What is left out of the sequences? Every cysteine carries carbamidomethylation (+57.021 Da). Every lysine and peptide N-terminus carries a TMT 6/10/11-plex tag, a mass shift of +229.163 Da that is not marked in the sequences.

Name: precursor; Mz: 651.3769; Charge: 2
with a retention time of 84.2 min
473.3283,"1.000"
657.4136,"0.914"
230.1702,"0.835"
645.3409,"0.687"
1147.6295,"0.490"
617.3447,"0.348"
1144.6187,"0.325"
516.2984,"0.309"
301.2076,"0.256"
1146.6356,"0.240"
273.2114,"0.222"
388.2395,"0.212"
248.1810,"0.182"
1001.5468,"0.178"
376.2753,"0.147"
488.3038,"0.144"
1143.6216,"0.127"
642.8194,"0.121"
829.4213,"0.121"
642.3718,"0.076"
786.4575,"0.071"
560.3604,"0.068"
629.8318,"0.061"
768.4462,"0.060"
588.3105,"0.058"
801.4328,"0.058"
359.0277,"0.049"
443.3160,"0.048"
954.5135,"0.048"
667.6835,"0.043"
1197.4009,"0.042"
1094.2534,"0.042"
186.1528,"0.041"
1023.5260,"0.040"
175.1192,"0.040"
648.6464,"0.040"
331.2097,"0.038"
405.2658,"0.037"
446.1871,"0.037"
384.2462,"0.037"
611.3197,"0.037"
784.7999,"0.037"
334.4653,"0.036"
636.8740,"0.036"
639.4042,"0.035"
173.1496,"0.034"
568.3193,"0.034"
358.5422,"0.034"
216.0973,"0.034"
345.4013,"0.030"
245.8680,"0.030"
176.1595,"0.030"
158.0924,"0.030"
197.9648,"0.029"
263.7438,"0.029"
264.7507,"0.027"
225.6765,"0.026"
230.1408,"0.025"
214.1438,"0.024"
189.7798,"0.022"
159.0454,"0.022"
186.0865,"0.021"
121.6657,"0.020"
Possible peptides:
1) ASQEPSPK [99%]
PTMs: only the fixed ones
Molecular formula: C51[13C]8H98N12[15N]2O18
Calculated mass: 1300.7393 Da
Matched intensity: 67%
Bond coverage: 7 of 7
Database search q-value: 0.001
From protein: FLYWCH family member 2 (FLYWCH2, Q96CP2)
Residues the ladder does not order: none
Labelled peaks: y1 at 376.28; y2 at 473.33; y3 at 560.36; y4 at 657.41; y5 at 786.46; y7 at 1001.55; b1 at 301.21; b2 at 388.24; b3 at 516.30; b4 at 645.34; b6 at 829.42; y4-H2O at 639.40; y5-H2O at 768.45; a1 at 273.21; a3 at 488.30; a4 at 617.34; a6 at 801.43; precursor-H2O²⁺ at 642.37; internal SQ at 216.10; tag ion at 230.17

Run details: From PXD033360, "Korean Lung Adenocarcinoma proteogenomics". Sample species: Homo sapiens. The protease used was trypsin. Measured on Q Exactive (HCD).